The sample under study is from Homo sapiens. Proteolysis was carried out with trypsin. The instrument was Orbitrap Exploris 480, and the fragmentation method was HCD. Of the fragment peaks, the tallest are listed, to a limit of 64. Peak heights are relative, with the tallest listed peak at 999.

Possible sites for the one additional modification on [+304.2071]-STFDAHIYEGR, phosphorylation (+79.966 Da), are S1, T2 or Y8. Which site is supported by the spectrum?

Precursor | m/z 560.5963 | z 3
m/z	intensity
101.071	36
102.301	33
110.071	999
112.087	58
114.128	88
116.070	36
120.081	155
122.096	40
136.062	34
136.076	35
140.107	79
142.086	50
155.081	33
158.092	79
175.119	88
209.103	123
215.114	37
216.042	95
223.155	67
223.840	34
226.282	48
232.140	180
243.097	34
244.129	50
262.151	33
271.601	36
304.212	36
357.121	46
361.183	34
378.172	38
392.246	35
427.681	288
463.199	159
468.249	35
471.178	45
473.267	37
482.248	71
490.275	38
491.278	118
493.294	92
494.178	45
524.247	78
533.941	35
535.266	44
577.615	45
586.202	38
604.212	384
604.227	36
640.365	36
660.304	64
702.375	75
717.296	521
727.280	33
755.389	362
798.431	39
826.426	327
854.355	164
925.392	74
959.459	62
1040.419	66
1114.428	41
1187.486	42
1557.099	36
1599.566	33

Y8 is the modified position, so the peptide reads [+304.2071]-STFDAHIY[+79.9663]EGR. On the basis of y4 at 604.212, y5 at 717.296 and b4 at 755.389, the site that fits is Y8, not T2. The observation of y4 at 604.212, y5 at 717.296 and b4 at 755.389 is consistent with Y8 and inconsistent with S1.

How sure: 99%
Peak identities:
imm(H) 110.071
imm(R-NH3) 112.087
imm(F) 120.081
imm(Y) 136.076
y1-NH3 158.092
y1 175.119
int(AH) 209.103
y2-NH3 215.114
imm(Y(ph)) 216.042
y2 232.140
int(IY[+79.9663]) 357.121
y3 361.183
b1 392.246
y6^2 427.681
y7^2 463.199
b6^2 482.248
b2 493.294
int(HIY[+79.9663]) 494.178
y4-H2O 586.202
y4 604.212
b3 640.365
b8^2 660.304
y5 717.296
b4 755.389
a5 798.431
b5 826.426
y6 854.355
y7 925.392
y8 1040.419
y9 1187.486